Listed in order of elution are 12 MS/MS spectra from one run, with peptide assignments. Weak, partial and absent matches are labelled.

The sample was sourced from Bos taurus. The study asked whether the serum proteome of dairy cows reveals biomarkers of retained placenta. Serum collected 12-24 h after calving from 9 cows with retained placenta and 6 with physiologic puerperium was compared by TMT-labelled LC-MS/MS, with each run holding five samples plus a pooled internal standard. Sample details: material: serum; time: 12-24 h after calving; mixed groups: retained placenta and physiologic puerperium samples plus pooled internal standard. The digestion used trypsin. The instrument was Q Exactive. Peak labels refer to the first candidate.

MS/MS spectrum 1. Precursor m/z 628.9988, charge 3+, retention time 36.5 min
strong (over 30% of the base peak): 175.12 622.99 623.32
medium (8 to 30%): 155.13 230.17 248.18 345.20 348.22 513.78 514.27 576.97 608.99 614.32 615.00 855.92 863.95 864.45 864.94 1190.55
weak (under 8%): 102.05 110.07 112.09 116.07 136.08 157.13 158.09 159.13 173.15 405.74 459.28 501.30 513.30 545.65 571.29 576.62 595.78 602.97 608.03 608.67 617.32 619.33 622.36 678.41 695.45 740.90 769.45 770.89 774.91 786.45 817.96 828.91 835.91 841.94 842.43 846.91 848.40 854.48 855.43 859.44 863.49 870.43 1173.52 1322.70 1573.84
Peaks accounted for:
175.12 → y1 +R
695.45 → y3 +K(tmt)Y
348.22 → y3++
405.74 → y4++ +D
513.78 → y6++ +SE
770.89 → y10++
514.27 → y10+++
345.20 → b1 +(tmt)-N(deam)
501.30 → b2 +R
859.44 → b5 +QTE
1190.55 → b8 +SED
595.78 → b8++
855.92 → b10++ +K(tmt)Y
158.09 → y1-NH3
678.41 → y3-NH3
842.43 → b5-NH3
1173.52 → b8-NH3
622.99 → parent-H2O+++
623.32 → parent-NH3+++
102.05 → E immonium
112.09 → R-NH3 immonium
136.08 → Y immonium
230.17 → intact tag
Peptide candidates:
  (tmt)-N(deam)RQTESEDK(tmt)YR (98%)
Elemental formula: C73[13C]8H131N21[15N]2O28

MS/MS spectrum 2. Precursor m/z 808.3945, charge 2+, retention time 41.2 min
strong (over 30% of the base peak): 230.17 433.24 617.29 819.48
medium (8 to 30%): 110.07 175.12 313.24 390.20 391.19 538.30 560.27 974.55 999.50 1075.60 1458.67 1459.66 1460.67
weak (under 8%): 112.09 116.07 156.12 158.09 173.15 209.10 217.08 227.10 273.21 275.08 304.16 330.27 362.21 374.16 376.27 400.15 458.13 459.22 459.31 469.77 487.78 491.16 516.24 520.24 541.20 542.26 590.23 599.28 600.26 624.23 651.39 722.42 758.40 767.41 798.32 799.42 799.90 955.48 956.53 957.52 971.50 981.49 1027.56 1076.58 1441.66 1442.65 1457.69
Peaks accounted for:
175.12 → y1 +R
304.16 → y2 +E
391.19 → y3 +S
520.24 → y4 +E
617.29 → y5 +P
974.55 → y6 +K(tmt)
487.78 → y6++
1075.60 → y7 +T
538.30 → y7++
390.20 → b1 +(tmt)-C(cam)
541.20 → b2 +C(triox)
999.50 → b4 +TK(tmt)
1441.66 → b8
158.09 → y1-NH3
599.28 → y5-H2O
600.26 → y5-NH3
957.52 → y6-NH3
624.23 → b3-H2O
981.49 → b4-H2O
362.21 → a1
971.50 → a4
217.08 → int ES
227.10 → int PE
459.31 → int TK(tmt)
112.09 → R-NH3 immonium
230.17 → intact tag
Peptide candidates:
  (tmt)-C(cam)C(triox)TK(tmt)PESER (90%)
Elemental formula: C58[13C]8H112N16[15N]2O24S2 | Protein's organism: Bos taurus

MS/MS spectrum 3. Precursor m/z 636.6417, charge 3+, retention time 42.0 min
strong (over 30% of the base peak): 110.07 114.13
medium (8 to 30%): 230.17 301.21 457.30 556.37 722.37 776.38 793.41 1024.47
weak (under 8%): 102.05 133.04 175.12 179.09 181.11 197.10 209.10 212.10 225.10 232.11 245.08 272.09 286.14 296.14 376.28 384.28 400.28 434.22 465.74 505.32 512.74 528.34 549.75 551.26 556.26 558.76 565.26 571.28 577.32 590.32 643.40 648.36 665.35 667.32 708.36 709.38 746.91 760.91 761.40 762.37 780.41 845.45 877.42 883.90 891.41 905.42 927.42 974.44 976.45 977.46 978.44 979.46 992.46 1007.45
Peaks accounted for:
376.28 → y1 +K(tmt)
505.32 → y2 +E
665.35 → y3 +C(cam)
722.37 → y4 +G
793.41 → y5 +A
465.74 → y6++ +H
590.32 → b3 +(tmt)-TC(cam)V
776.38 → b5 +AD
891.41 → b6 +D
978.44 → b7 +S
286.14 → int VAD
296.14 → int SHA
102.05 → E immonium
110.07 → H immonium
133.04 → C(cam) immonium
230.17 → intact tag
Peptide candidates:
  (tmt)-TC(cam)VADDSHAGC(cam)EK(tmt) (75%)

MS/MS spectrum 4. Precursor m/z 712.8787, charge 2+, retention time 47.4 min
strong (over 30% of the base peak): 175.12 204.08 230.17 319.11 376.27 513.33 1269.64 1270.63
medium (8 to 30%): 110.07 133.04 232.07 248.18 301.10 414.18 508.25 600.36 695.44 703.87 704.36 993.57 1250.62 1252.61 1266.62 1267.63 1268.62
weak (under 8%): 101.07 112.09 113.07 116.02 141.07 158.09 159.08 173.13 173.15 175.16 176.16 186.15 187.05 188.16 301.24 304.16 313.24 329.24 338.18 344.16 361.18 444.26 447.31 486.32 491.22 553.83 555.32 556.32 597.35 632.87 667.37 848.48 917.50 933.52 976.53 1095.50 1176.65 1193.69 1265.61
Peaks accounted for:
175.12 → y1 +R
304.16 → y2 +E
361.18 → y3 +G
508.25 → y4 +F
993.57 → y6 +QK(tmt)
553.83 → y7++ +I
1193.69 → y8 +S
597.35 → y8++
632.87 → y9++ +A
232.07 → b2 +C(cam)A
319.11 → b3 +S
917.50 → b6 +IQK(tmt)
158.09 → y1-NH3
344.16 → y3-NH3
491.22 → y4-NH3
848.48 → y5-NH3
976.53 → y6-NH3
1176.65 → y8-NH3
301.10 → b3-H2O
414.18 → b4-H2O
133.04 → a1
204.08 → a2
703.87 → parent-H2O++
704.36 → parent-NH3++
101.07 → Q immonium
112.09 → R-NH3 immonium
230.17 → intact tag
Peptide candidates:
  C(cam)ASIQK(tmt)FGER (50%)
  C(cam)ASLQK(tmt)FGER (50%)

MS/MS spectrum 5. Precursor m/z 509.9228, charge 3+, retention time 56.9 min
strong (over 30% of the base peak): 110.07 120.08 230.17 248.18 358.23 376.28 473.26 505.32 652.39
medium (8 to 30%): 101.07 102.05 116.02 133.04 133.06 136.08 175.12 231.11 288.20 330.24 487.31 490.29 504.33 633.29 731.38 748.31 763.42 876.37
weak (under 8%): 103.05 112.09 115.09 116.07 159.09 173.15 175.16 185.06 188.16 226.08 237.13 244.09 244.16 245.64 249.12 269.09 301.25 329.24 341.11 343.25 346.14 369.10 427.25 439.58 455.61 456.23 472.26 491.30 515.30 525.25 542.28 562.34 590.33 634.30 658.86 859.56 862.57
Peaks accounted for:
376.28 → y1 +K(tmt)
505.32 → y2 +E
652.39 → y3 +F
358.23 → b1 +(tmt)-Q
473.26 → b2 +N(deam)
633.29 → b3 +C(cam)
748.31 → b4 +D
876.37 → b5 +Q
487.31 → y2-H2O
244.16 → y2-H2O++
763.42 → y4-NH3
456.23 → b2-NH3
330.24 → a1
244.09 → int DQ
101.07 → Q immonium
102.05 → E immonium
120.08 → F immonium
133.04 → C(cam) immonium
230.17 → intact tag
Peptide candidates:
  (tmt)-QN(deam)C(cam)DQFEK(tmt) (99%)
Elemental formula: C59[13C]8H104N14[15N]2O22S | Protein's organism: Bos taurus

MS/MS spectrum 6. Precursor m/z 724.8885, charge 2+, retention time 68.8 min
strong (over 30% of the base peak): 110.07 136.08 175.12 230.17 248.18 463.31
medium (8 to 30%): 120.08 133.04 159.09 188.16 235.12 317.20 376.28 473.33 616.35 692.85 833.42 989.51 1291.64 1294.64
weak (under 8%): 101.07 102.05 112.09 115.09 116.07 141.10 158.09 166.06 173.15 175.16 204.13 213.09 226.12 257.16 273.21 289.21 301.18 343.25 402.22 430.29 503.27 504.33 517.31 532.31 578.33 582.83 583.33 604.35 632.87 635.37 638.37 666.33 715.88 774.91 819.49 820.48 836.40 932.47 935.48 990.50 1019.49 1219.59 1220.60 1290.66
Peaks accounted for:
175.12 → y1 +R
616.35 → y5
1019.49 → y9
317.20 → b1 +(tmt)-S
430.29 → b2 +L
517.31 → b3 +S
833.42 → b6 +DNS
932.47 → b7 +V
989.51 → b8 +G
158.09 → y1-NH3
257.16 → y2-NH3
289.21 → a1
715.88 → parent-H2O++
112.09 → R-NH3 immonium
159.09 → W immonium
230.17 → intact tag
Peptide candidates:
  (tmt)-SLSDNSVGWVR (99%)
Elemental formula: C60[13C]4H102N17[15N]O20 | Protein's organism: Bos taurus

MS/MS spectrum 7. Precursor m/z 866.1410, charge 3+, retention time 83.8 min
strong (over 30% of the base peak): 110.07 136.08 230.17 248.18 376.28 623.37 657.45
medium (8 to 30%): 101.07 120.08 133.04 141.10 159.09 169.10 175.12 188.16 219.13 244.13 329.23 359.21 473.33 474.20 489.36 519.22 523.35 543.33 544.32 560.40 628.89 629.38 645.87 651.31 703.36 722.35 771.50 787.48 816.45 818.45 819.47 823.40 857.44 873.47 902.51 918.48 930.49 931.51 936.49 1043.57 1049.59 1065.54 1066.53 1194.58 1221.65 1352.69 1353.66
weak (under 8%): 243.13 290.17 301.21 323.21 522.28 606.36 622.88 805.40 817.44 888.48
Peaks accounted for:
376.28 → y1 +K(tmt)
489.36 → y2 +L
560.40 → y3 +A
657.45 → y4 +P
329.23 → y4++
771.50 → y5 +N
301.21 → b1 +(tmt)-A
543.33 → b3 +LE
136.08 → Y immonium
159.09 → W immonium
230.17 → intact tag
Peptide candidates:
  (tmt)-ALEWLGDISSGGSTGYNPALK(tmt) picked at isotope +2 (90%)
Elemental formula: C111[13C]8H186N26[15N]2O36 | Protein's organism: Bos taurus

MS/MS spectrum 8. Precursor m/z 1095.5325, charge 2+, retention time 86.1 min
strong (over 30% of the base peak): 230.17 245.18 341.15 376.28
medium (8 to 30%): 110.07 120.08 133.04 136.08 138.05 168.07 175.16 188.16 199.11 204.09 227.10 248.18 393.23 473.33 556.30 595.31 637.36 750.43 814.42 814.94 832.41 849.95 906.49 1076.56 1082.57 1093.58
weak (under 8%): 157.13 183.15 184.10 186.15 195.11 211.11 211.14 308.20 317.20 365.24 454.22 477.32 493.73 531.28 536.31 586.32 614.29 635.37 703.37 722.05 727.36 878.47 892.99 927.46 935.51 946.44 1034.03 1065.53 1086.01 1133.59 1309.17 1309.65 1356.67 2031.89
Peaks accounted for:
376.28 → y1 +K(tmt)
477.32 → y2 +T
637.36 → y3 +C(cam)
750.43 → y4 +L
935.51 → y6 +GQ
1356.67 → y9 +NFC(cam)
393.23 → b1 +(tmt)-Y
556.30 → b2 +Y
703.37 → b3 +F
832.41 → b4 +E
946.44 → b5 +N
365.24 → a1
1086.01 → parent-NH3++
120.08 → F immonium
133.04 → C(cam) immonium
136.08 → Y immonium
230.17 → intact tag
Peptide candidates:
  (tmt)-YYFENFC(cam)GQLC(cam)TK(tmt) picked at isotope +2 (98%)
Elemental formula: C94[13C]8H148N20[15N]2O27S2 | Protein's organism: Bos taurus

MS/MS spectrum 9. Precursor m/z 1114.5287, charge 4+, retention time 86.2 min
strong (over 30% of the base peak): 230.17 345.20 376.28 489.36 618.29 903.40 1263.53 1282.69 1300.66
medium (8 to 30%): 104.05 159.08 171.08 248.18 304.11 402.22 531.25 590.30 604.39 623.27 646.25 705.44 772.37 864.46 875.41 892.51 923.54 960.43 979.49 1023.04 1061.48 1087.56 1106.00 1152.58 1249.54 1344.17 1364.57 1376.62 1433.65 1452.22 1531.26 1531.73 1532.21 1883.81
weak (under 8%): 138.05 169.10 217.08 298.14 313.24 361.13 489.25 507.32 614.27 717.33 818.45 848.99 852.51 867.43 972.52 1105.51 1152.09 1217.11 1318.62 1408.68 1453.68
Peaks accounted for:
376.28 → y1 +K(tmt)
489.36 → y2 +L
604.39 → y3 +D
705.44 → y4 +T
852.51 → y5 +F
923.54 → y6 +A
1282.69 → y9 +PFD
848.99 → y11++ +GK(tmt)
892.51 → y12++ +S
972.52 → y13++ +C(cam)
1023.04 → y14++ +T
1087.56 → y15++ +E
1152.09 → y16++ +E
402.22 → b2 +(tmt)-GD
489.25 → b3 +S
618.29 → b4 +E
772.37 → b6 +PG
903.40 → b7 +M
960.43 → b8 +G
1061.48 → b9 +T
1263.53 → b11 +SD
1376.62 → b12 +L
1433.65 → b13 +G
590.30 → a4
159.08 → int GT
217.08 → int SE
304.11 → int TSD
361.13 → int GTSD
104.05 → M immonium
230.17 → intact tag
1152.58 → y16++ isotope
Peptide candidates:
  (tmt)-GDSEPGMGTSDLGTSESP(ox)AEEETC(cam)SGK(tmt)PFDAFTDLK(tmt) picked at isotope +2 (99%)
Elemental formula: C179[13C]12H297N42[15N]3O72S2 | Protein's organism: Bos taurus

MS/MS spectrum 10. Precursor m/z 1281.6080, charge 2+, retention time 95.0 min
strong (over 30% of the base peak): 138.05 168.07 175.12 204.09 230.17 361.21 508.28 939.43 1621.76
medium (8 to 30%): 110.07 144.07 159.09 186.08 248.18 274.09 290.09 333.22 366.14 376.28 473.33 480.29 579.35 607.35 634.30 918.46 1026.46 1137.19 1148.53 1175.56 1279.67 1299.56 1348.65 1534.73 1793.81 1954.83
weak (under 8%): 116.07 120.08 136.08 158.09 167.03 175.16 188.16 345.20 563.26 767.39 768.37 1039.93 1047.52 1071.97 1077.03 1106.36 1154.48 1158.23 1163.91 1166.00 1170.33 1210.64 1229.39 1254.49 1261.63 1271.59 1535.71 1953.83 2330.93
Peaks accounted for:
175.12 → y1 +R
563.26 → y4 +C(cam)ID
634.30 → y5 +A
918.46 → y8 +ANV
1148.53 → y10 +TE
1261.63 → y11 +I
1348.65 → y12 +S
1534.73 → y13 +W
1621.76 → y14 +S
1793.81 → y16 +GD
1953.83 → y17 +C(cam)
361.21 → b1 +(tmt)-M
508.28 → b2 +F
607.35 → b3 +V
767.39 → b4 +C(cam)
939.43 → b6 +GD
1026.46 → b7 +S
1299.56 → b9 +WS
158.09 → y1-NH3
333.22 → a1
480.29 → a2
579.35 → a3
1271.59 → parent-H2O++
120.08 → F immonium
159.09 → W immonium
230.17 → intact tag
1954.83 → y17 isotope
Peptide candidates:
  (tmt)-MFVC(cam)GDSWSITEANVAC(cam)IDR picked at isotope +2 (90%)
Elemental formula: C106[13C]4H171N28[15N]O35S3 | Protein's organism: Bos taurus

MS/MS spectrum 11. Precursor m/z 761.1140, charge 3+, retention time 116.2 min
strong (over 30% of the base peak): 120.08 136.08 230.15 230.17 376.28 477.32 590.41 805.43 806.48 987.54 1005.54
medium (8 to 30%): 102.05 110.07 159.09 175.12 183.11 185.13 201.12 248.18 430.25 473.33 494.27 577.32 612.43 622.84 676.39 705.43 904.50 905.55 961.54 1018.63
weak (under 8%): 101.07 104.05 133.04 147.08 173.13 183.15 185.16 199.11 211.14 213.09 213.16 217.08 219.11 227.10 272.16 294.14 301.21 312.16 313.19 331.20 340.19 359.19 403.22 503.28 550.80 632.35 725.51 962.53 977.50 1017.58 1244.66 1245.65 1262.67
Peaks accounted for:
376.28 → y1 +K(tmt)
477.32 → y2 +T
705.43 → y4 +VE
806.48 → y5 +T
102.05 → E immonium
136.08 → Y immonium
230.17 → intact tag
Peptide candidates:
  (tmt)-ERVGYK(tmt)EGPTVETK(tmt) picked at isotope +1 (20%)
  (tmt)-HK(tmt)RPGEPNM(ox)QGVPK(tmt) picked at isotope +3 (5%)

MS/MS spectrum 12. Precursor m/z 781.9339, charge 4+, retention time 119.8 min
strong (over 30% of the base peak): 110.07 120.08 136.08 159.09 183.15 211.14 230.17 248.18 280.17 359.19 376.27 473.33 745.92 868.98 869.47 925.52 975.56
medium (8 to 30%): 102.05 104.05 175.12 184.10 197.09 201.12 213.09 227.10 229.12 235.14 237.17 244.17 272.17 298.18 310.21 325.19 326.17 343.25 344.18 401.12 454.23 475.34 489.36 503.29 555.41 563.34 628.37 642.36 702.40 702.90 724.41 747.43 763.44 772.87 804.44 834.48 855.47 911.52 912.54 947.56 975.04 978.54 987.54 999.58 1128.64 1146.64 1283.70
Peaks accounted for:
175.12 → y1 +R
503.29 → y5
763.44 → y7 +FL
834.48 → y8 +A
947.56 → y9 +L
563.34 → b6++
702.40 → b8++ +MF
745.92 → b9++ +S
987.54 → b14++
702.90 → y14-H2O++
978.54 → b14-H2O++
104.05 → M immonium
120.08 → F immonium
230.17 → intact tag
Peptide candidates:
  (tmt)-NPNK(tmt)NVMFSPLSVSMALAFLSLGAR picked at isotope +2 (85%)
Elemental formula: C135[13C]8H234N34[15N]2O37S2